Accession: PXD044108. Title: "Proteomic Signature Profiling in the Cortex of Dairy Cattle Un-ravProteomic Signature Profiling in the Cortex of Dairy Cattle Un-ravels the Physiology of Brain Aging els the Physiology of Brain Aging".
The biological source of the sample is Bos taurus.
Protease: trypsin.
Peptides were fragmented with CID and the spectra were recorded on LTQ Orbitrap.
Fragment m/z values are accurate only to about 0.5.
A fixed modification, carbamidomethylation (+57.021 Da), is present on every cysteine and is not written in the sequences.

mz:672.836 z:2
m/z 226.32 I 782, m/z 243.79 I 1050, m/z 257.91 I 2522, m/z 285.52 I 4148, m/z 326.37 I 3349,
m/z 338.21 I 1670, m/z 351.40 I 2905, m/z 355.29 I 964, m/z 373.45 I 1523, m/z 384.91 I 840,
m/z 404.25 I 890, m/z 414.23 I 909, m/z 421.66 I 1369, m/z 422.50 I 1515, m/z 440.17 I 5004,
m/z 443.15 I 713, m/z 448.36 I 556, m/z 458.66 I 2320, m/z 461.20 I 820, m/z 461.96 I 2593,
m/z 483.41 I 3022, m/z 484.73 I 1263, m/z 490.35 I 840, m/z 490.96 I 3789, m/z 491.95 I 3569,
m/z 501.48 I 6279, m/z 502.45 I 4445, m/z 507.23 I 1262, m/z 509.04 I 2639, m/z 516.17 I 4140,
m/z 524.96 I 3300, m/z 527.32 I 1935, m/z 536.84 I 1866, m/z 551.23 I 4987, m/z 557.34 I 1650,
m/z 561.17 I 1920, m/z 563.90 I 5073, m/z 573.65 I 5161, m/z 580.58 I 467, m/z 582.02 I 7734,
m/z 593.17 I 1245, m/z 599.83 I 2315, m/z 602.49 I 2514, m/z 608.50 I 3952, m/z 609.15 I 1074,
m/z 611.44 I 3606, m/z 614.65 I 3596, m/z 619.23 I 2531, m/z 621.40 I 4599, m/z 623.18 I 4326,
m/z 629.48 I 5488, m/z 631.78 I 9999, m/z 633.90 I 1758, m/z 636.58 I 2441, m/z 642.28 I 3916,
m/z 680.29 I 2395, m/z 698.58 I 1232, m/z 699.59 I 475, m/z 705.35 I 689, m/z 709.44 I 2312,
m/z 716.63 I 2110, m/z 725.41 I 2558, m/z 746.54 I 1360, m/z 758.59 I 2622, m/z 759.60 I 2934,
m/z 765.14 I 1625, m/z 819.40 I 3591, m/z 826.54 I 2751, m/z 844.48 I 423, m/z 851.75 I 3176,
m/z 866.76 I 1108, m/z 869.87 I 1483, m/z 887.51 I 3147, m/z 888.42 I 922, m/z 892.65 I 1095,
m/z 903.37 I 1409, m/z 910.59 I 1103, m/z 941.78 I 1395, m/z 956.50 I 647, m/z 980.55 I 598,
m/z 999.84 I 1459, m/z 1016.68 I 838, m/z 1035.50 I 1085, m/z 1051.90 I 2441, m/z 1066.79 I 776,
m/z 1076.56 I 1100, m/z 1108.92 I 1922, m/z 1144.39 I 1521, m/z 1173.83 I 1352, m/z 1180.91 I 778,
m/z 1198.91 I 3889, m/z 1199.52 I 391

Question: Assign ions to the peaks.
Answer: y3 +QEK 404.25; y4 +P 501.48; y5 +K 629.48; y6 +E 758.59; y7 +E 887.51; y8 +E 1016.68; y8(2+) 509.04; y10(2+) +AK 608.50; b6 716.63; b7 +K 844.48; b8 +P 941.78; b6-18 698.58; b7-18 826.54; b10-18 1180.91; b6-18 M+1 699.59; y7 M+1 888.42

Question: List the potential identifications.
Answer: EAKEEEKPQEK (prob. 99%)

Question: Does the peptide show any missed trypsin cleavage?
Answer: n = 1; after K3.

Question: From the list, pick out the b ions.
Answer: b6, b7 and b8.